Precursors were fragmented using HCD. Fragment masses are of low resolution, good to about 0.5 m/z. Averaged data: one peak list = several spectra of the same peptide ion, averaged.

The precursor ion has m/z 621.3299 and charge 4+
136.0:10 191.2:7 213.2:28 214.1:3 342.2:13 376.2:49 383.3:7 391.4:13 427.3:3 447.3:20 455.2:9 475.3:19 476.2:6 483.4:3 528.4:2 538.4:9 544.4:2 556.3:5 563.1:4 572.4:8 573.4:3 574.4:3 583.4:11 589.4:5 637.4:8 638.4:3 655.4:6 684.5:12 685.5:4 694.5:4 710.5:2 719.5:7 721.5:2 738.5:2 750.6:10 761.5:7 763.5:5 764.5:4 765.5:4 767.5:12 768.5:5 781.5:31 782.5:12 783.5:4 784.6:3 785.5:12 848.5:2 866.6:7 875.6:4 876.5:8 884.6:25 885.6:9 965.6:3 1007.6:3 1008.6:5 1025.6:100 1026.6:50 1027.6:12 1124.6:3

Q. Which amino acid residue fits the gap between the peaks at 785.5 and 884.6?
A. Peak-to-peak difference 99.1; matches valine (V), residue mass 99.1.

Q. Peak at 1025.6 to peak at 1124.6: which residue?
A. With a residue mass of 99.1, valine (V) matches the gap of 99.0.

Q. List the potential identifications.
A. TKPEDLTVVPDYVPFPTTVAHR
Confidence: very strong, 99%

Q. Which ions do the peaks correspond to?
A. 383.3 [y3]; 583.4 [y5]; 781.5 [y7]; 391.4 [y7^2]; 1025.6 [y9]; 1124.6 [y10]; 750.6 [y13^2]; 785.5 [b7]; 884.6 [b8]; 763.5 [y7-18]; 1007.6 [y9-18]; 1008.6 [y9-17]; 213.2 [b2-17]; 767.5 [b7-18]; 866.6 [b8-18]; 965.6 [b9-18]; 589.4 [b11-18^2]; 684.5 [y6 or b6]; 136.0 [imm. Y]; 782.5 [y7 13C]; 885.6 [b8 13C]; 1026.6 [y9 13C]